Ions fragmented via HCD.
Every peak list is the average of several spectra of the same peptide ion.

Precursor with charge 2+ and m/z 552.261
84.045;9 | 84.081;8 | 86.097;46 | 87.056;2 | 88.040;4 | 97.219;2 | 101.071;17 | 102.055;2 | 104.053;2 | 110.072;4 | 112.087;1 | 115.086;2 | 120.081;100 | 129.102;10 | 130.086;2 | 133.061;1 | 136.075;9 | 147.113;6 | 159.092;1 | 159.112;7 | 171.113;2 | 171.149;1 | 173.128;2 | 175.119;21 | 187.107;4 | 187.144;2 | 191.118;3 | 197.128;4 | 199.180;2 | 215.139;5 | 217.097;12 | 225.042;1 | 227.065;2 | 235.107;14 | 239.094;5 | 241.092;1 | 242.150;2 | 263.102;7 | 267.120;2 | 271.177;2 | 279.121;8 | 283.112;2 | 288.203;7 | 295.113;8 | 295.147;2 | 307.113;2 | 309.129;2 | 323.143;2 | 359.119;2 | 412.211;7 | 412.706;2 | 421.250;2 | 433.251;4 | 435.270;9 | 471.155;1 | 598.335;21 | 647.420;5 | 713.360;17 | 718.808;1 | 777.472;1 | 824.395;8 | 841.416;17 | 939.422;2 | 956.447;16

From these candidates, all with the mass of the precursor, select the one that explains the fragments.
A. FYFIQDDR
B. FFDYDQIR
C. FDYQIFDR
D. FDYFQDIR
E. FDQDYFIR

Answer: E
Matched ions (b and y): 3 for A, 4 for B, 4 for C, 5 for D and 8 for E.

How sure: near certain
Assignments: 84.05 -> Q-17 immonium, 86.10 -> L/I immonium, 88.04 -> D immonium, 101.07 -> Q immonium, 112.09 -> R-17 immonium, 120.08 -> F immonium, 136.08 -> Y immonium, 175.12 -> y1, 235.11 -> a2, 263.10 -> b2, 271.18 -> y2-17, 288.20 -> y2, 359.12 -> DQD internal, 412.21 -> y6-18(2+), 412.71 -> y6-18(2+) isotope, 435.27 -> y3, 598.34 -> y4, 713.36 -> y5, 824.40 -> y6-17, 841.42 -> y6, 939.42 -> y7-17, 956.45 -> y7